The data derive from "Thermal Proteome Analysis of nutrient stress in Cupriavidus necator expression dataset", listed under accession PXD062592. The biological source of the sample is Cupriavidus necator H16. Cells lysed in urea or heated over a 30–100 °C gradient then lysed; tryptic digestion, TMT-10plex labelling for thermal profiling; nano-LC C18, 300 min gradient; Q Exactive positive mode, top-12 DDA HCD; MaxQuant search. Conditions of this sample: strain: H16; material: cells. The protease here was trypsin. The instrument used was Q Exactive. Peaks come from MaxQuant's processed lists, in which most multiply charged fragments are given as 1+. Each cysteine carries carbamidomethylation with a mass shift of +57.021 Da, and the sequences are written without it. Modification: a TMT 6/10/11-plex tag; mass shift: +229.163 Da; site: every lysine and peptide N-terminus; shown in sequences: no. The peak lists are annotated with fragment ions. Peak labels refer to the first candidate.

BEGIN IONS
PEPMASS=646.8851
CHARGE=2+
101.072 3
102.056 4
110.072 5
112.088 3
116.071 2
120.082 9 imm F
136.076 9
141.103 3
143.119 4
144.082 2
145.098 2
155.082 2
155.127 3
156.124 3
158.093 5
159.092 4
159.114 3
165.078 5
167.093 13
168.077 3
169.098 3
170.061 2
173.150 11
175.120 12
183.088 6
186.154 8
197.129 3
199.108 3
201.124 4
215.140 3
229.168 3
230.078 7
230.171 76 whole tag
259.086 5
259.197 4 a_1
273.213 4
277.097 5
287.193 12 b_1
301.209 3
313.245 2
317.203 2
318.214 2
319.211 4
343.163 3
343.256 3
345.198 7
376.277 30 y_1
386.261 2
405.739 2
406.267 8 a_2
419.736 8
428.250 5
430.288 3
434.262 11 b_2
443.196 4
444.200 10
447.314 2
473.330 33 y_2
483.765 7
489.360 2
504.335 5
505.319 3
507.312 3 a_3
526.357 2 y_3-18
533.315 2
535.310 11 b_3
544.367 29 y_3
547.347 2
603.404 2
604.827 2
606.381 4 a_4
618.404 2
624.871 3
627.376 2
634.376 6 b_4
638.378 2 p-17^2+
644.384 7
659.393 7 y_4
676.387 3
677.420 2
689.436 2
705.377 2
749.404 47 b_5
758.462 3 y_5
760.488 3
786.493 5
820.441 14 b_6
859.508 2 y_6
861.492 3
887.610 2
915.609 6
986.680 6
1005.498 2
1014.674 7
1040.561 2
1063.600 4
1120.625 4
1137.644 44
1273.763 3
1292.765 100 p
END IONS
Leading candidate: GFTVDAPK
Assignment confidence: very strong
Other candidates: none close
Modified residues: only the fixed ones
Formula: C54[13C]8H99N11[15N]2O16
Calculated monoisotopic mass: 1291.7542 Da
Bond coverage: 7 of 7
Taxon: Cupriavidus necator
Peptide ends: one end was not made by the enzyme
Order not fixed by the main ion series: none